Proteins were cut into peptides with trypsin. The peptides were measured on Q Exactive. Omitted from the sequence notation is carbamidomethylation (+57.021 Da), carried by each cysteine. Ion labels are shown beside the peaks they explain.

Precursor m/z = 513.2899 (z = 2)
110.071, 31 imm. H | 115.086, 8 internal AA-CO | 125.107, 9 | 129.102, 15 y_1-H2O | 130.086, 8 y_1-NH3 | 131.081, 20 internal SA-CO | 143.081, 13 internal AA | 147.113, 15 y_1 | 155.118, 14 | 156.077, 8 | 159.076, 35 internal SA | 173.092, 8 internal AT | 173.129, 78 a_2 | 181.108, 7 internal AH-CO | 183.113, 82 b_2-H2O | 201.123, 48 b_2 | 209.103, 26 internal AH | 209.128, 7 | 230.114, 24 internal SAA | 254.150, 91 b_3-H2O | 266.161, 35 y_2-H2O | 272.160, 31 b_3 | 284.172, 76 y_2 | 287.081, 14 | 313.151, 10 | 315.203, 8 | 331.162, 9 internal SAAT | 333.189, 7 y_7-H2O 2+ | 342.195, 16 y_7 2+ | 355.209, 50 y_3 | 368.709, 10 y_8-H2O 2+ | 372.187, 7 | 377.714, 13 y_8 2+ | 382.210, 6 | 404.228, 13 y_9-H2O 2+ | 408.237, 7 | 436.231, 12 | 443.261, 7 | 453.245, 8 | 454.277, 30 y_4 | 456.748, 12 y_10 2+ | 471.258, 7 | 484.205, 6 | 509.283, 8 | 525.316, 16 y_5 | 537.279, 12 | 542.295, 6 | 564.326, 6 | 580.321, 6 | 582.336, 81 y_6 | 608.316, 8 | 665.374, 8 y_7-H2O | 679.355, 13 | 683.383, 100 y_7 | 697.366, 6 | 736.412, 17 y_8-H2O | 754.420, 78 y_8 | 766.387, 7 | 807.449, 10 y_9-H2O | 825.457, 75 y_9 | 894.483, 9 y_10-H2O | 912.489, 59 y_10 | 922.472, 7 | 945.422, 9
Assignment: LSAATGAVAHK 0.99
Precursor error: -1.3 ppm; Backbone bonds with an ion: 10 of 10; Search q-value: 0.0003; Measured neutral mass: 1024.565 Da; Specificity: one end was not made by the enzyme